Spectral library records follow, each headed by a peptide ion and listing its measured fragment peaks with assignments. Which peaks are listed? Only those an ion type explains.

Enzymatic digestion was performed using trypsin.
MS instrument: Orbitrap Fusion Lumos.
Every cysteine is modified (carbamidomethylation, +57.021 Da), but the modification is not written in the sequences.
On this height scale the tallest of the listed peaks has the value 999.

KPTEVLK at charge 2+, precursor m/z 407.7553
101.107 49 a1
129.102 999 y1-H2O
130.086 281 y1-NH3
147.113 673 y1
226.156 101 b2
260.197 201 y2
310.140 88 PTE-H2O internal
328.151 264 PTE internal
330.167 83 TEV internal
359.266 82 y3
427.220 404 PTEV internal
456.247 46 b4
488.308 56 y4
540.302 94 PTEVL internal
555.314 142 b5
589.357 146 y5
668.398 90 b6
686.409 966 y6
Chance of being right: 99%

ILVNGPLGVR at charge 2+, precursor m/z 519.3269
175.119 162 y1
199.181 390 a2
227.176 325 b2
331.210 43 y3
541.347 148 y5
598.368 289 y6
695.383 103 y7-NH3
712.411 773 y7
794.452 88 y8-NH3
811.480 999 y8
924.561 183 y9
Chance of being right: 99%

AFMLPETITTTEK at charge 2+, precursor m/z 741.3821
129.102 43 y1-H2O
130.086 19 y1-NH3
147.113 57 y1
191.118 300 a2
199.108 45 PE-CO internal
215.139 19 TI internal
219.113 667 b2
227.103 85 PE internal
258.145 35 y2-H2O
276.157 21 y2
279.116 18 FM internal
310.140 75 PET-H2O internal
328.150 119 PET internal
350.153 242 b3
377.204 50 y3
441.235 56 LPET internal
478.250 103 y4
489.255 23 FMLP internal
501.260 36 y9-H2O^2
542.284 34 b5-H2O
579.298 213 y5
692.378 51 y6
793.426 162 y7
922.472 103 y8
1001.516 78 y9-H2O
1019.523 999 y9
1132.608 119 y10
1263.640 35 y11
Chance of being right: 99%

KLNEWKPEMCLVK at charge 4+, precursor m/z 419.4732
147.113 999 y1
224.175 98 b2-H2O
242.186 131 b2
246.182 763 y2
338.219 102 b3-H2O
339.204 161 b3-NH3
356.230 211 b3
357.178 105 LNE internal
358.145 157 PEM internal
359.267 561 y3
373.191 160 CLV internal
430.173 183 NEW internal
468.249 160 b4-NH3
485.275 153 b4
486.242 101 KPEM internal
519.297 804 y4
541.282 99 EWKP internal
570.288 118 b9-NH3^2
643.358 136 a5
650.337 101 y5
654.336 184 b5-NH3
671.356 388 b5
799.451 323 b6
876.436 430 y7
1007.529 137 b8-H2O
1025.538 240 b8
Chance of being right: 99%